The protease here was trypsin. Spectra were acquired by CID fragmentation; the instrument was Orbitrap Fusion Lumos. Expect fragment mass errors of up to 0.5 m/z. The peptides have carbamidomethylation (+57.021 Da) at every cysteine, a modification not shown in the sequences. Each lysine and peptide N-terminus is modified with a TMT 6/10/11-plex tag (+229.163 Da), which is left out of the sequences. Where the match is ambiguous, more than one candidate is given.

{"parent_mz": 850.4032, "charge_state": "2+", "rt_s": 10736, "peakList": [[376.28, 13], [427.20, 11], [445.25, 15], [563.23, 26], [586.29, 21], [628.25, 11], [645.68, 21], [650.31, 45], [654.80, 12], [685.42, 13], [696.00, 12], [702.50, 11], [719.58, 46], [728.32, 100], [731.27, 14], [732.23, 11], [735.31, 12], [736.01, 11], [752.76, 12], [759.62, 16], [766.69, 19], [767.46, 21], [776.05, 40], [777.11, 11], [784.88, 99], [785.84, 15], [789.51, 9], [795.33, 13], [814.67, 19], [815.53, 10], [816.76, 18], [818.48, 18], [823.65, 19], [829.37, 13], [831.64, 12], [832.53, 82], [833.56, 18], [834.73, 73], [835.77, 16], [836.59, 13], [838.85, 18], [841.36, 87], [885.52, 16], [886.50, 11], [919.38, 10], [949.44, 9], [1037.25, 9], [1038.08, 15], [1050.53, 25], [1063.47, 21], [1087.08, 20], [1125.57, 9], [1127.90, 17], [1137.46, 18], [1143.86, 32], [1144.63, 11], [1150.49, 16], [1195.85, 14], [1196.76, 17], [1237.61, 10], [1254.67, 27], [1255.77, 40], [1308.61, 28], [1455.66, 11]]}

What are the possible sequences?
* GFESPSDNSSAM(ox)LL | confident, 99%

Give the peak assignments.
y10+ = 1050.53; y11+ = 1137.46; b3+ = 563.23; b4+ = 650.31; b7+ = 949.44; b8+ = 1063.47; b9+ = 1150.49; b10+ = 1237.61; b11+ = 1308.61; b12+ = 1455.66; y4-H2O+ = 445.25; parent-H2O++ = 841.36

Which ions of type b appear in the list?
b3, b4, b7, b8, b9, b10, b11 and b12.

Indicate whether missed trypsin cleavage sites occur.
None.

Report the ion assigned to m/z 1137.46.
For m/z 1137.46, the assignment is y11+: the last 11 residues (SPSDNSSAMLL), charge 1+.